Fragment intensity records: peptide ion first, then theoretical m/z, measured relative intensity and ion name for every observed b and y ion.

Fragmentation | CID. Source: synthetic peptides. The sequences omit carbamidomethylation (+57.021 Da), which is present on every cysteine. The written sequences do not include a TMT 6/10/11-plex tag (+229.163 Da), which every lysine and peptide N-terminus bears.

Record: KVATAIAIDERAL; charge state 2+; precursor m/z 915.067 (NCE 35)
- 359.240;10 "y3"
- 450.761;1 "y8++"
- 488.283;72 "y4"
- 521.855;7 "b6++"
- 557.373;18 "b7++"
- 587.428;21 "b1"
- 603.310;5 "y5"
- 613.915;4 "b8++"
- 671.429;15 "b9++"
- 686.497;12 "b2"
- 716.394;2 "y6"
- 735.950;6 "b10++"
- 757.534;11 "b3"
- 787.431;9 "y7"
- 814.001;28 "b11++"
- 849.519;20 "b12++"
- 858.581;38 "b4"
- 900.515;4 "y8"
- 929.618;12 "b5"
- 971.552;5 "y9"
- 1042.703;21 "b6"
- 1072.600;6 "y10"
- 1113.740;14 "b7"
- 1143.637;13 "y11"
- 1226.824;12 "b8"
- 1242.705;19 "y12"
- 1341.851;100 "b9"
- 1470.893;7 "b10"

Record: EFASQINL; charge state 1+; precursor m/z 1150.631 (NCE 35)
- 359.213;8 "b1"
- 506.281;20 "b2"
- 577.318;26 "b3"
- 664.350;20 "b4"
- 792.409;97 "b5"
- 905.493;100 "b6"
- 1019.536;63 "b7"

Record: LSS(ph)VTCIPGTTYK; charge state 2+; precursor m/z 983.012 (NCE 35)
- 343.254;5 "b1"
- 376.276;9 "y1"
- 430.286;6 "b2"
- 539.339;5 "y2"
- 597.285;2 "b3"
- 640.387;6 "y3"
- 741.434;3 "y4"
- 768.373;1 "y11++"
- 797.401;3 "b5"
- 798.456;5 "y5"
- 811.889;16 "y12++"
- 895.509;100 "y6"
- 957.431;6 "b6"
- 1008.593;11 "y7"
- 1070.516;31 "b7"
- 1167.568;1 "b8"
- 1168.623;10 "y8"
- 1269.671;15 "y9"
- 1368.740;10 "y10"
- 1589.748;2 "b12"
- 1622.770;2 "y12"